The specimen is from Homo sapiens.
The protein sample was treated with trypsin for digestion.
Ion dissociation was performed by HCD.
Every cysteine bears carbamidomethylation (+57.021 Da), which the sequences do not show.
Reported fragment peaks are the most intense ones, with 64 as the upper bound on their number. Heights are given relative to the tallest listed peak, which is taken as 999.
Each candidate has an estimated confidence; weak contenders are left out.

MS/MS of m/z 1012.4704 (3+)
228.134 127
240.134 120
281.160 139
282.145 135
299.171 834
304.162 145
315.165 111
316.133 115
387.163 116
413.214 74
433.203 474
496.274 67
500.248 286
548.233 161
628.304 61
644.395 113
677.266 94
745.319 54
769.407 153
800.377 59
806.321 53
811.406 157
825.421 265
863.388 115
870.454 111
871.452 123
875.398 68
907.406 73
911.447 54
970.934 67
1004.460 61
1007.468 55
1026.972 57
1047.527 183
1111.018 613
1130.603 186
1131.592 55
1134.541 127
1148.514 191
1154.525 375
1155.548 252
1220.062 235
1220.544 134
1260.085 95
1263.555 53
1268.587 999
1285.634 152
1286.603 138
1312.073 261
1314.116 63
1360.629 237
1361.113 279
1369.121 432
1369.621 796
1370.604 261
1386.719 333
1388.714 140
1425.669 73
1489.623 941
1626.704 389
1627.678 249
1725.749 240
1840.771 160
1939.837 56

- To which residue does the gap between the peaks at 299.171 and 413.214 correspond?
  The two peaks differ by 114.043; this matches asparagine (N), residue mass 114.043.

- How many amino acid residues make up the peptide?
  Peptide length = 27 residues.

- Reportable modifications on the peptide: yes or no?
  Yes, it carries deamidation on N24.

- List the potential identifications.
  NAINSPMSPALVDVHPEDTQLEEN(deam)EER
Reliability: firm, 99%

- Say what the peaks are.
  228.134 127 IN internal
240.134 120 ?
281.160 139 b3-H2O
282.145 135 b3-NH3
299.171 834 b3
304.162 145 y2
315.165 111 INS internal
316.133 115 SPM internal
387.163 116 ?
413.214 74 b4
433.203 474 y3
496.274 67 PALVD internal
500.248 286 b5
548.233 161 y4
628.304 61 ?
644.395 113 ?
677.266 94 y5
745.319 54 y12^2
769.407 153 ?
800.377 59 ?
806.321 53 y6
811.406 157 ?
825.421 265 ?
863.388 115 y14^2
870.454 111 ?
871.452 123 ?
875.398 68 ?
907.406 73 ?
911.447 54 ?
970.934 67 ?
1004.460 61 ?
1007.468 55 ?
1026.972 57 y17^2
1047.527 183 ?
1111.018 613 y19^2
1130.603 186 ?
1131.592 55 ?
1134.541 127 ?
1148.514 191 y9
1154.525 375 y20^2
1155.548 252 ?
1220.062 235 y21^2
1220.544 134 ?
1260.085 95 y22-NH3^2
1263.555 53 y10
1268.587 999 y22^2
1285.634 152 ?
1286.603 138 ?
1312.073 261 y23^2
1314.116 63 ?
1360.629 237 y24-NH3^2
1361.113 279 ?
1369.121 432 y24^2
1369.621 796 y24^2 iso1
1370.604 261 ?
1386.719 333 ?
1388.714 140 ?
1425.669 73 y25^2
1489.623 941 y12
1626.704 389 y13
1627.678 249 ?
1725.749 240 y14
1840.771 160 y15
1939.837 56 y16

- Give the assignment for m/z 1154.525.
  Ion: y20^2. m/z: 1154.525. Corresponds to the last 20 residues (SPALVDVHPEDTQLEENEER), charge 2+.

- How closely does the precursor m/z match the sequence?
  The calculated value is m/z 1012.4681, and the resulting error is +2.2 ppm.

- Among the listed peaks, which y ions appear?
  y2, y3, y4, y5, y6, y9, y10, y12, y13, y14, y15, y16, y17, y19, y20, y21, y22, y23, y24 and y25.